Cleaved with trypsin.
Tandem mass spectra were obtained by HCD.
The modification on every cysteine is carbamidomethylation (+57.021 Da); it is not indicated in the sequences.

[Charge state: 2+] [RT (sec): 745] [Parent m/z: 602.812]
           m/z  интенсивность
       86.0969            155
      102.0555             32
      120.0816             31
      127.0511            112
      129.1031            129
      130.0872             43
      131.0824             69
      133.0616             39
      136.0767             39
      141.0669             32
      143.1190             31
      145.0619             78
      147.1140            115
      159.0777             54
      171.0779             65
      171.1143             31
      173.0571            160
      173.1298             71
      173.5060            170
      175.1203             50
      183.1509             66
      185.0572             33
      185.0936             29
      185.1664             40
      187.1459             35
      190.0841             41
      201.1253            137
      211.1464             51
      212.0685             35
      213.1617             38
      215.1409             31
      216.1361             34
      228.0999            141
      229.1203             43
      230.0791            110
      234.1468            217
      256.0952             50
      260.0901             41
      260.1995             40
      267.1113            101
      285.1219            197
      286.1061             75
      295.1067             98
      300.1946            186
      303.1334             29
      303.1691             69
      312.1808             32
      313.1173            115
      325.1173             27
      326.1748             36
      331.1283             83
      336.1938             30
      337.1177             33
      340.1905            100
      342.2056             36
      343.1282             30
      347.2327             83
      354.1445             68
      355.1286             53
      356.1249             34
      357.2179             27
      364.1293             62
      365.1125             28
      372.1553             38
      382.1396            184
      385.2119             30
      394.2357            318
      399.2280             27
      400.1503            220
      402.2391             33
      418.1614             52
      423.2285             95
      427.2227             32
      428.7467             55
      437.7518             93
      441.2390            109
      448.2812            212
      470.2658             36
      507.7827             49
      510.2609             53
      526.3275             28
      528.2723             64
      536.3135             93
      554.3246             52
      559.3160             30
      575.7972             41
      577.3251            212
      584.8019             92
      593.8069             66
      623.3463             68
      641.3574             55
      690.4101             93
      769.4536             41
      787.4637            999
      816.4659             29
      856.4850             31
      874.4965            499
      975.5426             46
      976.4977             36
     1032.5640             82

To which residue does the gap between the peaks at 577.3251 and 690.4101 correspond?
The distance between the peaks is 113.0850, which fits the residue mass of leucine or isoleucine (L/I), 113.0841.

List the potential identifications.
GDGTSPIETISK, 99%

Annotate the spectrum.
147.1140 -> y1, 234.1468 -> y2, 347.2327 -> y3, 448.2812 -> y4, 577.3251 -> y5, 690.4101 -> y6, 787.4637 -> y7, 394.2357 -> y7^2, 874.4965 -> y8, 437.7518 -> y8^2, 975.5426 -> y9, 1032.5640 -> y10, 173.0571 -> b2, 230.0791 -> b3, 331.1283 -> b4, 418.1614 -> b5, 129.1031 -> y1-H2O, 130.0872 -> y1-NH3, 216.1361 -> y2-H2O, 559.3160 -> y5-H2O, 769.4536 -> y7-H2O, 856.4850 -> y8-H2O, 428.7467 -> y8-H2O^2, 507.7827 -> y10-H2O^2, 212.0685 -> b3-H2O, 313.1173 -> b4-H2O, 400.1503 -> b5-H2O, 145.0619 -> a2, 303.1334 -> a4, 593.8069 -> precursor-H2O^2, 131.0824 -> int(GT-CO), 141.0669 -> int(GT-H2O), 159.0777 -> int(GT), 173.1298 -> int(IS-CO), 183.1509 -> int(PI-CO), 185.0936 -> int(SP), 187.1459 -> int(TI-CO), 201.1253 -> int(IS), 211.1464 -> int(PI), 215.1409 -> int(TI), 340.1905 -> int(PIE), 399.2280 -> int(TSPI), 427.2227 -> int(SPIE), 441.2390 -> int(PIET), 554.3246 -> int(PIETI), 641.3574 -> int(PIETIS), 86.0969 -> immonium L/I, 102.0555 -> immonium E

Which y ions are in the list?
y1, y2, y3, y4, y5, y6, y7, y8, y9 and y10.

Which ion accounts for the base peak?
m/z 787.4637 is assigned as y7, that is, the last 7 residues (PIETISK), charge 1+.

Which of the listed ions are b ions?
b2, b3, b4 and b5.